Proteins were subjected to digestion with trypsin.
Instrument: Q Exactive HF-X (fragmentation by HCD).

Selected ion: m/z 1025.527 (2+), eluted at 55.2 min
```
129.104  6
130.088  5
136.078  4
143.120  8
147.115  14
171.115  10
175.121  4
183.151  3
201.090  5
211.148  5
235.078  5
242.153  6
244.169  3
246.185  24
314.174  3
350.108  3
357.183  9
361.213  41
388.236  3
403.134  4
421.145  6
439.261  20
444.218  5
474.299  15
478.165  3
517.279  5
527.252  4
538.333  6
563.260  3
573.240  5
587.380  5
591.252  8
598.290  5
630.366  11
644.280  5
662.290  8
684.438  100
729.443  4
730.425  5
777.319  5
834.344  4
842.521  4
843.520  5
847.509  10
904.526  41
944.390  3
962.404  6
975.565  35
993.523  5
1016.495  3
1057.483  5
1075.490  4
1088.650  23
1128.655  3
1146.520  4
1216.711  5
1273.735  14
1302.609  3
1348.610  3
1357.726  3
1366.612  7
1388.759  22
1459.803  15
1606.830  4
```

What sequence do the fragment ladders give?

The precursor ion at m/z 1025.527 carries charge 2+, so its neutral mass is 2049.039 Da.

We read the y series from the C-terminus, starting from water plus a proton (19.018):
y1 147.115: +128.097 = K
y2 246.185: +99.070 = V
y3 361.213: +115.028 = D
y4 474.299: +113.086 = L/I
y5 587.380: +113.081 = L/I
y6 684.438: +97.058 = P
y7 847.509: +163.071 = Y
y8 904.526: +57.017 = G
y9 975.565: +71.039 = A
y10 1088.650: +113.085 = L/I
y11 1216.711: +128.061 = Q
y12 1273.735: +57.024 = G
y13 1388.759: +115.024 = maybe D
y14 1459.803: +71.044 = A
y15 1606.830: +147.027 = M(+15.99)
Gap between the last y ion and the whole peptide (MH+): 443.22 = an unread stretch

We read the b series from the N-terminus, starting from a proton (1.007):
b2 171.115: +170.108 = a gap that fits A + V, or G + L/I (order open)
b3 242.153: +71.038 = A
b4 357.183: +115.030 = D
b5 444.218: +87.035 = S
b6 591.252: +147.034 = M(+15.99)
b7 662.290: +71.038 = A
b8 777.319: +115.029 = maybe D
b9 834.344: +57.025 = G
b10 962.404: +128.060 = Q
b11 1075.490: +113.086 = L/I
b12 1146.520: +71.030 = A
b14 1366.612: +220.092 = a gap that fits G + Y (order open)

So far the sequence reads {170.108}ADSM[+15.9949]A{115.029}GQLAGYPLLDVK, with masses in place of the unread parts. L is written for L/I.

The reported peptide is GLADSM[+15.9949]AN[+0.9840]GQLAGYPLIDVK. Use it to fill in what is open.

- GL: calculated 170.106, observed 170.108
- N[+0.9840]: calculated 115.027, observed 115.029
Its calculated mass is 2049.009 Da, and the precursor gives 2049.039.

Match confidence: confident, 99%
Interpreted peaks: y1-H2O+ (129.104), y1-NH3+ (130.088), imm. Y (136.078), a2+ (143.120), y1+ (147.115), b2+ (171.115), int PL-CO (183.151), int PL (211.148), int SM[+15.9949] (235.078), b3+ (242.153), y2+ (246.185), int DSM[+15.9949] (350.108), b4+ (357.183), y3+ (361.213), int ADSM[+15.9949] (421.145), int PLID (439.261), b5+ (444.218), y4+ (474.299), b6-CH4SO+ (527.252), int PLIDV (538.333), a6+ (563.260), b6-H2O+ (573.240), y5+ (587.380), b6+ (591.252), b7-CH4SO+ (598.290), b7-H2O+ (644.280), b7+ (662.290), y6+ (684.438), b8+ (777.319), b9+ (834.344), y7+ (847.509), y8+ (904.526), b10-H2O+ (944.390), b10+ (962.404), y9+ (975.565), precursor-CH4SO++ (993.523), b11-H2O+ (1057.483), b11+ (1075.490), y10+ (1088.650), b12+ (1146.520), y11+ (1216.711), y12+ (1273.735), b14-CH4SO+ (1302.609), b14-H2O+ (1348.610), b14+ (1366.612), y13+ (1388.759), y14+ (1459.803), y15+ (1606.830)